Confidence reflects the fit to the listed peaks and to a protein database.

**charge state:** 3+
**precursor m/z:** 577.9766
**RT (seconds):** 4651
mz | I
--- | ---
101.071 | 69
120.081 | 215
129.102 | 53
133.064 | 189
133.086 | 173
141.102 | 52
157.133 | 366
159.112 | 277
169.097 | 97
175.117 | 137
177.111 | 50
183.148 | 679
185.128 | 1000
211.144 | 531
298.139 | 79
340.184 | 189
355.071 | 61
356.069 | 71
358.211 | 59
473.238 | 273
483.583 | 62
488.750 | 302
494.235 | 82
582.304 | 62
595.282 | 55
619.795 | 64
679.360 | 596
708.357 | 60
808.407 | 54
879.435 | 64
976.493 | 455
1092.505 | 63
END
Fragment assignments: F immonium = 120.081, int(PA-CO) = 141.102, a2 = 157.133, int(PA) = 169.097, y1 = 175.117, int(PL-CO) = 183.148, b2 = 185.128, int(PL) = 211.144, int(PAE) = 298.139, y6^2 = 340.184, int(PLF) = 358.211, int(PLFD) = 473.238, y9^2 = 488.750, y5 = 582.304, y11^2 = 619.795, y6 = 679.360, y7 = 808.407, y8 = 879.435, y9 = 976.493
Candidate sequences:
1. IAVPLFDPAEPGH(+57.02)VGR, probability 70%
Observed mass: 1730.908 Da

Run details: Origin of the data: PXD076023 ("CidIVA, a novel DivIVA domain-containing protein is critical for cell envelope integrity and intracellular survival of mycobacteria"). Experimental condition: organism: Mycobacterium smegmatis; material: cell lysate immunoprecipitate; treatment: anti-FLAG pull-down; time: 12 h growth. The digestion used trypsin. Instrument: orbitrap (fragmentation by HCD).